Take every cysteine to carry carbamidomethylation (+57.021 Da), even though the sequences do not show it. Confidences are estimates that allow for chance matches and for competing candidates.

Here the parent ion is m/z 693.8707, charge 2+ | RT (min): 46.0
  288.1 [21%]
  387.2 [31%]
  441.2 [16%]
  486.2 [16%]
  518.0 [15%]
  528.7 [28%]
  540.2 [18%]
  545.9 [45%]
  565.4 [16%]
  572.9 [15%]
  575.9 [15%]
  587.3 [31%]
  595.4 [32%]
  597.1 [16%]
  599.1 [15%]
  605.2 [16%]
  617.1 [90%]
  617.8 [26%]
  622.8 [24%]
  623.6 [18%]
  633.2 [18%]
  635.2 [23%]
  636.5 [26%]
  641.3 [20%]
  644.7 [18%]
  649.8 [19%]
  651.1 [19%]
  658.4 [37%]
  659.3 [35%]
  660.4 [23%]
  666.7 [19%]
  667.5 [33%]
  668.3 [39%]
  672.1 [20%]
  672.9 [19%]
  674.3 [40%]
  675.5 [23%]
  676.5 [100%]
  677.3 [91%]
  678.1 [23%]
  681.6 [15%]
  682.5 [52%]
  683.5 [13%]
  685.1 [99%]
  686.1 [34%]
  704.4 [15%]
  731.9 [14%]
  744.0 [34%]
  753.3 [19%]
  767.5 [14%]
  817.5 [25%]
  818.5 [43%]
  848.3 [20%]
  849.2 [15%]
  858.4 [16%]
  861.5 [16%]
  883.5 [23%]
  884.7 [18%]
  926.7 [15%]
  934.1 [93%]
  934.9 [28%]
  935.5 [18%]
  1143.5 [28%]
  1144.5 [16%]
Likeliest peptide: NEGGGNSLATVVLR - 99%
Modified residues: none
Precursor mass error: +0.4 ppm
Share of listed intensity explained: 18%
Fragment assignments:
288.1 y2
387.2 y3
486.2 y4
587.3 y5
599.1 b7-NH3
641.3 y6-NH3
658.4 y6
685.1 parent-H2O^2
858.4 y8
1143.5 y12
1144.5 y12 13C

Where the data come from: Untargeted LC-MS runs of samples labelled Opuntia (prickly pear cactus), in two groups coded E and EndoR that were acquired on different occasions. Protease used: trypsin. Fragmentation used: CID. Low-resolution MS/MS; allow 0.5 m/z on fragment masses.